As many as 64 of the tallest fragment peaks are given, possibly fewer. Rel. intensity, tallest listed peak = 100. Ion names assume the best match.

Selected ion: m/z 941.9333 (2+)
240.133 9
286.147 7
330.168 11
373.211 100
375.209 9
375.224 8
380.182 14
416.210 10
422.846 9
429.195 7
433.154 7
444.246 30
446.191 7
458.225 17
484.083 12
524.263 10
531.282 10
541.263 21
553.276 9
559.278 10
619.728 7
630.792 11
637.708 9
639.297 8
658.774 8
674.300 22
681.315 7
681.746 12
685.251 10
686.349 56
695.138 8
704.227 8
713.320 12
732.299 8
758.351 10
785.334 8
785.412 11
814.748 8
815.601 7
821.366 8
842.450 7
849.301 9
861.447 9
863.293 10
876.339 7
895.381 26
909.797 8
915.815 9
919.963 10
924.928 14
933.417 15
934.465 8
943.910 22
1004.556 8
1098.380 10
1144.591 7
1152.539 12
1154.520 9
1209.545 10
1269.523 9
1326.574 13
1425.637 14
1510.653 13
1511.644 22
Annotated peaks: 330.168 -> int LDT | 373.211 -> y3 | 444.246 -> y4 | 458.225 -> b5 | 531.282 -> a6 | 541.263 -> b6-H2O | 559.278 -> b6 | 674.300 -> b7 | 686.349 -> y6 | 713.320 -> y13²⁺ | 785.412 -> y7 | 821.366 -> y15²⁺ | 842.450 -> y8 | 933.417 -> precursor-NH3²⁺ | 1152.539 -> y10 | 1209.545 -> y11 | 1425.637 -> y13 | 1510.653 -> b15 | 1511.644 -> b15 iso1
Likeliest peptide: GALDTTDGYM[Oxidation]GVNQAPEK
P(correct): 0.99
Backbone bonds with an ion: 10 of 17
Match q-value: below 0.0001
Protein: Microtubule-actin cross-linking factor 1, isoforms 1/2/3/4/5 (MACF1, Q9UPN3)
Position in protein: 3787-3804
Neutral mass: 1881.852 Da

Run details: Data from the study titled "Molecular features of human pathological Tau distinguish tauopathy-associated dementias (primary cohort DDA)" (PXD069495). The sample is from Homo sapiens. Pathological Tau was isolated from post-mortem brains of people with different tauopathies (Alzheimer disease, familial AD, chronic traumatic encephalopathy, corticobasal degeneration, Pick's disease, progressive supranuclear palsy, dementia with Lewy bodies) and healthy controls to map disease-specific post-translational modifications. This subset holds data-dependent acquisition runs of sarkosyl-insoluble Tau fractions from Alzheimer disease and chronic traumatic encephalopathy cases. Experimental condition: material: cerebral cortex; clinical group: Alzheimer disease; extract: sarkosyl-insoluble fraction. The digest was prepared with trypsin. Source instrument: timsTOF Pro.